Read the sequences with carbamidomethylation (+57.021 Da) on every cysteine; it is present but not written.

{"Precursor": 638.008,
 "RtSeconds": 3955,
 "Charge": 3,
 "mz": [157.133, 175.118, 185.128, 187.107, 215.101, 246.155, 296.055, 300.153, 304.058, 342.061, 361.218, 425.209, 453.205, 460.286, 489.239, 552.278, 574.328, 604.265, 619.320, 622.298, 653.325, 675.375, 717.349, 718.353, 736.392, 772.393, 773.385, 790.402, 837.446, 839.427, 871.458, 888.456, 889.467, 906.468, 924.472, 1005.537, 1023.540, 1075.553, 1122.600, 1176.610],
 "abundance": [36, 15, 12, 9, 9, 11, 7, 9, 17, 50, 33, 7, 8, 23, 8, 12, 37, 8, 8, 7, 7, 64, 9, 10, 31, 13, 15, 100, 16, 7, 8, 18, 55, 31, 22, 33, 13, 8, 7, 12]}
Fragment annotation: y1 = 175.118, y3 = 361.218, y4 = 460.286, y5 = 574.328, y6 = 675.375, y7 = 790.402, y8 = 889.467, y10 = 1075.553, y11 = 1176.610, b2 = 185.128, b3 = 300.153, b7 = 736.392, b8 = 837.446, b9 = 924.472, b10 = 1023.540, b11 = 1122.600, b12^2 = 619.320, y7-H2O = 772.393, y7-NH3 = 773.385, y8-H2O = 871.458, b9-H2O = 906.468, b10-H2O = 1005.537, b14-NH3^2 = 718.353, a2 = 157.133, internal SV = 187.107, internal VD = 215.101, internal SHVT = 425.209, internal DLSH = 453.205
Peptide: ALDLSHVTSVVDTNVSVR (99%)
Modified residues: none
Explained intensity: 80%
Cleavages seen: 12 of 17
Protein: L-lactate dehydrogenase (LDH1, A0A125YWC9)
Position in protein: 50-67
Protein's organism: Toxoplasma gondii
Observed mass: 1911.002 Da
Order not shown by the fragments: A1-L2, L4-V7, S16-V17

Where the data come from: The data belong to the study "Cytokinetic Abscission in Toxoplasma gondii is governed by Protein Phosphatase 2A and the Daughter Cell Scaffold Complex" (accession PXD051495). Organism of origin: Toxoplasma gondii. Proteins were subjected to digestion with trypsin. The mass spectrometer was Q Exactive HF.